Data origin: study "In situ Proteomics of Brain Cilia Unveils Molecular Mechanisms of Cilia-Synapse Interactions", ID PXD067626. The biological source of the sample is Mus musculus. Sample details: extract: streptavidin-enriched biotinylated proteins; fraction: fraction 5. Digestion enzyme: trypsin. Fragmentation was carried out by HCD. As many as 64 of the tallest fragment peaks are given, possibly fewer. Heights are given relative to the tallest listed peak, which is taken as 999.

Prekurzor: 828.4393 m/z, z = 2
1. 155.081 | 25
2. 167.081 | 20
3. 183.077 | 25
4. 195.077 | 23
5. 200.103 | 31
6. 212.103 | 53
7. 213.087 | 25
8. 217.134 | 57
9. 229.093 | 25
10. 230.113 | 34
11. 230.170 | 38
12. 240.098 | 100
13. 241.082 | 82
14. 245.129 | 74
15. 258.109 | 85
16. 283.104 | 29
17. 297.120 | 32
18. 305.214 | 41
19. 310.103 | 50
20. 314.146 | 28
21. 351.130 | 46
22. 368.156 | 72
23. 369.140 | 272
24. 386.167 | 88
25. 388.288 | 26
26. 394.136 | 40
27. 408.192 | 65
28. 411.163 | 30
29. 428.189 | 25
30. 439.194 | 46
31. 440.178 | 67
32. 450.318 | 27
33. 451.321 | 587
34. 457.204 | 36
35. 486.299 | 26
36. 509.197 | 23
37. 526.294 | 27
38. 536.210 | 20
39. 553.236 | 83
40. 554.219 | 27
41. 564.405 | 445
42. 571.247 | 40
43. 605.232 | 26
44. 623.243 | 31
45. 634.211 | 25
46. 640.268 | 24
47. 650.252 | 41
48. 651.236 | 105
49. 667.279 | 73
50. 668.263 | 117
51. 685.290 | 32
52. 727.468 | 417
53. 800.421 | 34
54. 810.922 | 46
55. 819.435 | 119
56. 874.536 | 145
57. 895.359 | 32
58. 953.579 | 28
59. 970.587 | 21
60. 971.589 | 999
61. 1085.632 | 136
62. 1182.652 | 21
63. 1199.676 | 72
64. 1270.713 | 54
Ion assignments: 451.321 -> y1 +K[+304.2071], 564.405 -> y2 +I, 727.468 -> y3 +Y, 874.536 -> y4 +F, 971.589 -> y5 +P, 486.299 -> y5(2+), 1085.632 -> y6 +N, 1199.676 -> y7 +N, 1270.713 -> y8 +A, 258.109 -> b2 +QE, 386.167 -> b3 +Q, 457.204 -> b4 +A, 571.247 -> b5 +N, 685.290 -> b6 +N, 1182.652 -> y7-NH3, 240.098 -> b2-H2O, 241.082 -> b2-NH3, 368.156 -> b3-H2O, 369.140 -> b3-NH3, 439.194 -> b4-H2O, 440.178 -> b4-NH3, 553.236 -> b5-H2O, 554.219 -> b5-NH3, 667.279 -> b6-H2O, 668.263 -> b6-NH3, 230.113 -> a2, 819.435 -> precursor-H2O(2+), 200.103 -> int QA, 212.103 -> int NP, 217.134 -> int PF-CO, 229.093 -> int NN, 245.129 -> int PF, 314.146 -> int QAN, 408.192 -> int PFY, 428.189 -> int QANN, 305.214 -> intact tag
Proposed sequence: QEQANNPFYIK[+304.2071] (confidence 99%)
PTMs: a TMTpro tag on K11 | Chemical formula: C69[13C]7H115N17[15N]2O22 | Protein: AP-3 complex subunit delta-1 (Ap3d1, O54774) | Protein positions: 674-684 | Measured neutral mass: 1654.864 Da | Order taken from the database: Q1-E2